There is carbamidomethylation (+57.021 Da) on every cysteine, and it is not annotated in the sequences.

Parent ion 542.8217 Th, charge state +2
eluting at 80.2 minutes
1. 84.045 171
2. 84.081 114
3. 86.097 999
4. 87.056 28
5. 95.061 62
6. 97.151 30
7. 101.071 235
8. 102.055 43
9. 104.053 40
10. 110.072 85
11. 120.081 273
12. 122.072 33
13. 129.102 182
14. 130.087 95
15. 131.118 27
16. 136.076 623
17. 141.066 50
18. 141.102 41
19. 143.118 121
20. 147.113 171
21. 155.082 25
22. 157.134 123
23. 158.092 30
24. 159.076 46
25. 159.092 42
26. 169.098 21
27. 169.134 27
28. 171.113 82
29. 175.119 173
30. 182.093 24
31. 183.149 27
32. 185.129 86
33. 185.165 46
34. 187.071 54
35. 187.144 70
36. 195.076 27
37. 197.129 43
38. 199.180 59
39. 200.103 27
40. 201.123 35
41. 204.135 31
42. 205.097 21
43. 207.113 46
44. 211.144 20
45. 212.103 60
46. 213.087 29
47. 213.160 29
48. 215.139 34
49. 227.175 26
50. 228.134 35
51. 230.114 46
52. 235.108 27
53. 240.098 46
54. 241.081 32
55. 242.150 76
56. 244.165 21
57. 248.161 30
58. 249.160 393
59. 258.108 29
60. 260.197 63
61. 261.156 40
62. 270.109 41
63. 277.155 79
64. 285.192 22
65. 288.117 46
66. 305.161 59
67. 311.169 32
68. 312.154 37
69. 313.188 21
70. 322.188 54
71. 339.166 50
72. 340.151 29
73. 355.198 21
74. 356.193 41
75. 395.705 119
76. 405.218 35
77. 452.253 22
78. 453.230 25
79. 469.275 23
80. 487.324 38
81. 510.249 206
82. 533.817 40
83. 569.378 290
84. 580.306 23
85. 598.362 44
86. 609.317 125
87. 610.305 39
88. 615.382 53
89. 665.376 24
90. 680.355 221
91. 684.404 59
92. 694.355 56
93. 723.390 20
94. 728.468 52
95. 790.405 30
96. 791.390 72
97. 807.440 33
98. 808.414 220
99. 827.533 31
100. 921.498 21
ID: QEVLQNLLK, probability 99%
PTMs: none
Chemical formula: C48H85N13O15
Intensity explained: 38%
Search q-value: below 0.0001
Marked peaks: 84.05 (imm. E-H2O), 84.08 (imm. K-NH3), 86.10 (imm. L/I), 87.06 (imm. N), 101.07 (a(1)), 102.06 (imm. E), 129.10 (y(1)-H2O), 130.09 (y(1)-NH3), 147.11 (y(1)), 230.11 (a(2)), 240.10 (b(2)-H2O), 241.08 (b(2)-NH3), 244.17 (y(4)^2+), 258.11 (b(2)), 260.20 (y(2)), 339.17 (b(3)-H2O), 340.15 (b(3)-NH3), 356.19 (int(LQN)), 452.25 (b(4)-H2O), 453.23 (b(4)-NH3), 469.28 (int(LQNL)), 487.32 (y(4)), 533.82 (precursor-H2O^2+), 580.31 (b(5)-H2O), 598.36 (y(5)-NH3), 615.38 (y(5)), 694.36 (b(6)-H2O), 728.47 (y(6)), 807.44 (b(7)-H2O), 808.41 (b(7)-NH3), 827.53 (y(7)), 921.50 (b(8)-NH3)

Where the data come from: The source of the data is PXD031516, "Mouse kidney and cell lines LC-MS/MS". Organism of origin: Mus musculus. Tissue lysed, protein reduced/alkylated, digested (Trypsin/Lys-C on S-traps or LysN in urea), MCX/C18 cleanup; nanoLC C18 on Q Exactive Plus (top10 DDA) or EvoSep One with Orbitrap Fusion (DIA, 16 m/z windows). Sample details: genotype: wild type. Proteins were digested with trypsin. Fragmentation method: HCD.